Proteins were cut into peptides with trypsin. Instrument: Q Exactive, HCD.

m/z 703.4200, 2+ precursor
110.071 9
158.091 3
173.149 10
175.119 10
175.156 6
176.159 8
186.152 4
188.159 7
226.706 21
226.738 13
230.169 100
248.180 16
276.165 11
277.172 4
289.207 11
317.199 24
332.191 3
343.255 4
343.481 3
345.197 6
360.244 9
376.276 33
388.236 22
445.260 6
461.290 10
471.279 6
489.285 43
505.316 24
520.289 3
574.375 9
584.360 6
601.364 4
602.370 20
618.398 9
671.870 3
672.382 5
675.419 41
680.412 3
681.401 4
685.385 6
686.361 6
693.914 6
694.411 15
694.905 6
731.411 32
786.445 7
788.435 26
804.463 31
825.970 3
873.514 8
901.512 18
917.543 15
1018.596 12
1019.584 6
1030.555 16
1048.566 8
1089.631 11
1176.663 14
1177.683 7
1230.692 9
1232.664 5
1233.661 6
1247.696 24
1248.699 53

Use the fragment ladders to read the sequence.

Taking the precursor at m/z 703.4200 with its charge of 2+, we get a neutral mass of 1404.825 Da.

y series | from C-terminus | start H2O + H+ (19.018):
y1 376.276: +357.258 = K(+229.16)
y2 505.316: +129.040 = E
y3 618.398: +113.082 = L/I
y4 675.419: +57.021 = G
y5 804.463: +129.044 = E
y6 917.543: +113.080 = L/I
y7 1018.596: +101.053 = T
y8 1089.631: +71.035 = A
Gap from the last y ion to MH+: 316.20 = S with the terminal +229.16

b series, reading in from the N-terminus, initial value a proton (1.007):
b1 317.199: +316.192 = S with the terminal +229.16
b2 388.236: +71.037 = A
b3 489.285: +101.049 = T
b4 602.370: +113.085 = L/I
b5 731.411: +129.041 = E
b6 788.435: +57.024 = G
b7 901.512: +113.077 = L/I
b8 1030.555: +129.043 = E
MH+ less water exceeds the last b ion by 357.27, corresponding to K(+229.16)

With a calculated mass of 1404.823 Da, (tmt)-SATIEGIEK(tmt) is the matched peptide. The ladders do not distinguish L from I.

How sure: 90%
Fragment annotation: whole tag (230.17); a1 (289.21); b1 (317.20); a2 (360.24); y1 (376.28); b2 (388.24); a3 (461.29); b3-H2O (471.28); b3 (489.29); y2 (505.32); a4 (574.38); b4-H2O (584.36); y3-NH3 (601.36); b4 (602.37); y3 (618.40); y4 (675.42); precursor-H2O++ (694.41); precursor-NH3++ (694.91); b5 (731.41); y5-H2O (786.45); b6 (788.44); y5 (804.46); a7 (873.51); b7 (901.51); y6 (917.54); y7 (1018.60); y7 isotope (1019.58); b8 (1030.56); y8 (1089.63)